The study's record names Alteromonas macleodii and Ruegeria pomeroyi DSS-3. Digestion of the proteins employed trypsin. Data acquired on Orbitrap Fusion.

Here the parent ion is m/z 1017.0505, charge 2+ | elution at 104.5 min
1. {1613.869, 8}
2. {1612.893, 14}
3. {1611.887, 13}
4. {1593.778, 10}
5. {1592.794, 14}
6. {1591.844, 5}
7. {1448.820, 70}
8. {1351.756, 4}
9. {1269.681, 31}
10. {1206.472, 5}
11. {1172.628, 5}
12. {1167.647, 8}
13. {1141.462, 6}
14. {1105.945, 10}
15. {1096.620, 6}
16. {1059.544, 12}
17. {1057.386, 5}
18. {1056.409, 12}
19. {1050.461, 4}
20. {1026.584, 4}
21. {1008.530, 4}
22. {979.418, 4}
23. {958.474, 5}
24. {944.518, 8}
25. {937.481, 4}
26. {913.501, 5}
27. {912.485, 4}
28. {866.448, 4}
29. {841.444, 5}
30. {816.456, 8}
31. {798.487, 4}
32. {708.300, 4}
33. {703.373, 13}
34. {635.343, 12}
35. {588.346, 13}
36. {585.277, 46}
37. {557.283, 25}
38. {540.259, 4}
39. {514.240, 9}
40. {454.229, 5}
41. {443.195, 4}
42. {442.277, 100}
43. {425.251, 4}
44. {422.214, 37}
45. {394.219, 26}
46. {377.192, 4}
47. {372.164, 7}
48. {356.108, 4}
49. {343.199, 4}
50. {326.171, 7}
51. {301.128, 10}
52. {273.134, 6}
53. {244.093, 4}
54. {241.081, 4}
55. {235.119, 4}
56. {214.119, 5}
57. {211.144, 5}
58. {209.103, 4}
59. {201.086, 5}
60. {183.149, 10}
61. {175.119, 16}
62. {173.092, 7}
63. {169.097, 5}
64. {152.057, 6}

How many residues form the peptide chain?
Peptide length = 22 residues.

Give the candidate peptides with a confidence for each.
AAAAHYPALAALAGGIGDPAVR
Probability: 0.99

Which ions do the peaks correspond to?
169.097 → internal-PA
175.119 → y1
209.103 → internal-AH
214.119 → b3
273.134 → internal-HY-CO
301.128 → internal-HY
372.164 → internal-AHY
394.219 → a5
422.214 → b5
425.251 → y4-NH3
442.277 → y4
557.283 → a6
585.277 → b6
841.444 → y9
866.448 → b9
912.485 → y10
937.481 → b10
1008.530 → b11
1096.620 → y12
1167.647 → y13
1351.756 → y15
1448.820 → y16
1591.844 → b18
1611.887 → y17
1612.893 → y17 isotope